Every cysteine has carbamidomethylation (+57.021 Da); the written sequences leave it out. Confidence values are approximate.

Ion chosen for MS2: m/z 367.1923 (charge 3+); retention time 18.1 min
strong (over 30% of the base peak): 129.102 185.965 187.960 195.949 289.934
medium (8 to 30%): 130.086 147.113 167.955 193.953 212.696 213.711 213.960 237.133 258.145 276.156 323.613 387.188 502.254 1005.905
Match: KEETPAAPEK (confidence 85%)
Mods: none | Chemical formula: C47H78N12O18 | Error: -0.6 ppm | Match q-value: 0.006 | Order taken from the database: K1-E2, T4-P8
Fragment ions: y1-H2O+ at 129.102, y2+ at 276.156, b2+ at 258.145, b3+ at 387.188, y1+ at 147.113, y1-NH3+ at 130.086

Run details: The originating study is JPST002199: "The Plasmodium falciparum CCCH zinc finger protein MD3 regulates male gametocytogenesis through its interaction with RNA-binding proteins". Experimental condition: organism: Plasmodium falciparum. Digestion enzyme: trypsin. How were the ions fragmented? By HCD.